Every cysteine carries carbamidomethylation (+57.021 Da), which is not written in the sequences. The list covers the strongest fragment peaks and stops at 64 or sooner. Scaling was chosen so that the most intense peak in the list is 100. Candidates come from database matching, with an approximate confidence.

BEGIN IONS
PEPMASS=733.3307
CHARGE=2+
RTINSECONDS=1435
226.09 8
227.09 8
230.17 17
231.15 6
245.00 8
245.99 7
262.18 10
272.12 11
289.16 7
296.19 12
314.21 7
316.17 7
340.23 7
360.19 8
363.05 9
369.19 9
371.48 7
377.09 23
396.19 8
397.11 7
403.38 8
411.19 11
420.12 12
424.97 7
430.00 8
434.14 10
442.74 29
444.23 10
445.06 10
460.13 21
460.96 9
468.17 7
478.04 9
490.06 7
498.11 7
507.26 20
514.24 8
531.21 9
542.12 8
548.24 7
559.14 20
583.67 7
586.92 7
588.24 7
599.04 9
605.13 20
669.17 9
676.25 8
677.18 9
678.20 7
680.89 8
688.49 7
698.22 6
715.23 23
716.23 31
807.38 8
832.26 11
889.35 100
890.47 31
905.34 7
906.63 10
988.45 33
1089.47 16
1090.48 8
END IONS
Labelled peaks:
m/z 889.35: y9
m/z 988.45: y10
m/z 716.23: b7-NH3 or y7-NH3
m/z 890.47: y9 isotope
m/z 377.09: b3
m/z 715.23: b7-H2O
m/z 460.13: b4-H2O
m/z 559.14: b5-H2O
m/z 605.13: y5
m/z 1089.47: y11
m/z 420.12: y3
m/z 272.12: y2-NH3
m/z 832.26: y8
m/z 531.21: y4-NH3
m/z 478.04: b4
m/z 1090.48: y11 isotope
m/z 676.25: y6
m/z 588.24: y5-NH3
m/z 289.16: y2
m/z 548.24: y4
Suggested sequence: DNM[Oxidation]TVGVGAGQMNR [firm]
Precursor error: +1.3 ppm; Organism: Bacillus subtilis

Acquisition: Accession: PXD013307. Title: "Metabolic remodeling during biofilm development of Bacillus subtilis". This one is from Bacillus subtilis subsp. subtilis NCIB 3610 = ATCC 6051 = DSM 10. The sample: strain: NCIB 3610; material: pellicle biofilm cells; time: 28 h. The digest was prepared with trypsin. Peptides were fragmented with HCD. Fragment m/z values are accurate only to about 0.5.